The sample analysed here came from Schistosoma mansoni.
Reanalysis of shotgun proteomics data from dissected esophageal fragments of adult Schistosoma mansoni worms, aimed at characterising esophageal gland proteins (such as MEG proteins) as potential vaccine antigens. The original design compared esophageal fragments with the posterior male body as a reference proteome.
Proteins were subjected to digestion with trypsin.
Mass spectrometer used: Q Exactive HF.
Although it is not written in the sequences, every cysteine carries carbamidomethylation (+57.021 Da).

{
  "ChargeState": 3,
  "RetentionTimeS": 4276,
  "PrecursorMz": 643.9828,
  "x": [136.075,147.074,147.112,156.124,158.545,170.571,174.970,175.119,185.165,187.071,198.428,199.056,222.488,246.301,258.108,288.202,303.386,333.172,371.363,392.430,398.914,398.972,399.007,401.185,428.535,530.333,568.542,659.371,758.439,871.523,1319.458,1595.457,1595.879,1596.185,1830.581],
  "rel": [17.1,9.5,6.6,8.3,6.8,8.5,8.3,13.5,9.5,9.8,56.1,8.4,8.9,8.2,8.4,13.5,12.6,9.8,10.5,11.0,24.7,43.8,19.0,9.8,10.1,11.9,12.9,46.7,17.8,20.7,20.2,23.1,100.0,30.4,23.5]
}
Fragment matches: y(1) at 175.119 | b(2) at 187.071 | b(3) at 258.108 | y(2) at 288.202 | y(4) at 530.333 | y(5) at 659.371 | y(6) at 758.439 | y(7) at 871.523
Best hit: ADAADPEM(+15.99)LELVELEIR
ID confidence: 90%
Precursor mass error: -7.0 ppm
Intensity explained: 22%
Order not shown by the fragments: A1-D2, A4-E10, L14-E15